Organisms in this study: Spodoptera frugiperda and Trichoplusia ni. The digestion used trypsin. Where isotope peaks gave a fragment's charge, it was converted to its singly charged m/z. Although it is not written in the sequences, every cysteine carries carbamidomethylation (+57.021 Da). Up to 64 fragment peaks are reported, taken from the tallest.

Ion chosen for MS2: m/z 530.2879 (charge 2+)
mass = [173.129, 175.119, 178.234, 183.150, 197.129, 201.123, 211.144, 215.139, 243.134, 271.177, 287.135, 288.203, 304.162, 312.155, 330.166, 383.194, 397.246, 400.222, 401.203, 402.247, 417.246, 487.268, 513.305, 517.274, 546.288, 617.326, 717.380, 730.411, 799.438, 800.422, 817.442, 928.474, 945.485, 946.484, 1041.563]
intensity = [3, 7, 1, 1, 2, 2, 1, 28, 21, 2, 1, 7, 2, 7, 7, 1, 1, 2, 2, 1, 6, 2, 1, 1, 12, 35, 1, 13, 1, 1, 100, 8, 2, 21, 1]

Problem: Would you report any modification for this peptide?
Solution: None to report.

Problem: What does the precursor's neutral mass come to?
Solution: Multiplying (m/z − 1.00728) by 2 gives a neutral mass of 1058.561 Da.

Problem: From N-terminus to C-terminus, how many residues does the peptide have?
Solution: Its length is 9 residues.

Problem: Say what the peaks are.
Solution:
- 175.119: y(1)+
- 304.162: y(2)+
- 417.246: y(3)+
- 546.288: y(4)+
- 617.326: y(5)+
- 730.411: y(6)+
- 817.442: y(7)+
- 946.484: y(8)+
- 243.134: b(2)+
- 330.166: b(3)+
- 287.135: y(2)-NH3+
- 400.222: y(3)-NH3+
- 799.438: y(7)-H2O+
- 800.422: y(7)-NH3+
- 928.474: y(8)-H2O+
- 312.155: b(3)-H2O+
- 215.139: a(2)+
- 173.129: SL-CO internal
- 201.123: SL internal
- 401.203: ESLA internal

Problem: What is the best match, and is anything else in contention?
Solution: LESLAELER (99%)